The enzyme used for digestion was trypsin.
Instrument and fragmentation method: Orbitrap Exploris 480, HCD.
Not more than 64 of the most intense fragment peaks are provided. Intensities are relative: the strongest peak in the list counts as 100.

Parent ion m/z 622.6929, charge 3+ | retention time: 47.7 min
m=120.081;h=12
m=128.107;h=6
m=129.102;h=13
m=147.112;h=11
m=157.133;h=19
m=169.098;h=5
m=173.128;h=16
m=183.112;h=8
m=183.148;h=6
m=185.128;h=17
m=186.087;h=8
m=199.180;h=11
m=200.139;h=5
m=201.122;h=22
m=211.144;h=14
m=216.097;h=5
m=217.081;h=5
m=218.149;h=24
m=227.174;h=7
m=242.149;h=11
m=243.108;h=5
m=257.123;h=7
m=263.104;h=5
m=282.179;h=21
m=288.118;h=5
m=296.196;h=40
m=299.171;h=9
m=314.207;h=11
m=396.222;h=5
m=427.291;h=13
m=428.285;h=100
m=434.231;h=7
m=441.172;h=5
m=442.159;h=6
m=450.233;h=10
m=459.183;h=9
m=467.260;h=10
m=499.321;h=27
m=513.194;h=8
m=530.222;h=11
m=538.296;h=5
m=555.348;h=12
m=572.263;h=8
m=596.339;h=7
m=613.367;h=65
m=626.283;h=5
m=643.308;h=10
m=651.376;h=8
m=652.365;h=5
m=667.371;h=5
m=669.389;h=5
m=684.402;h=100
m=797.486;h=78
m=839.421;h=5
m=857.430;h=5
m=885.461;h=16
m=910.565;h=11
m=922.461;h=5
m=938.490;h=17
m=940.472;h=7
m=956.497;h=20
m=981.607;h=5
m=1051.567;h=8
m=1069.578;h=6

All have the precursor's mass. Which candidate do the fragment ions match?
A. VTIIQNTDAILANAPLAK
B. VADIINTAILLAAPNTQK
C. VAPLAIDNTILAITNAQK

Candidate A. The b and y ions that match come to 17 for A, 1 for B and 1 for C.

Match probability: 99%
Annotated peaks:
129.102	y(1)-H2O
147.112	y(1)
157.133	int AI-CO
169.098	int AP
173.128	a(2)
183.112	b(2)-H2O
183.148	int PL-CO
185.128	int AI
186.087	int AN
199.180	int II-CO
200.139	y(2)-H2O
201.122	b(2)
211.144	int PL
216.097	int NT
217.081	int TD
218.149	y(2)
227.174	int II
242.149	int IQ
243.108	int QN
257.123	int ANA
282.179	int APL
288.118	int TDA
296.196	b(3)-H2O
299.171	int LAN
314.207	b(3)
396.222	int NAPL
427.291	b(4)
428.285	y(4)
459.183	int QNTD
499.321	y(5)
555.348	b(5)
596.339	y(6)-NH3
613.367	y(6)
651.376	b(6)-H2O
652.365	b(6)-NH3
667.371	y(7)-NH3
669.389	b(6)
684.402	y(7)
797.486	y(8)
885.461	b(8)
910.565	y(9)
938.490	b(9)-H2O
956.497	b(9)
981.607	y(10)
1051.567	b(10)-H2O
1069.578	b(10)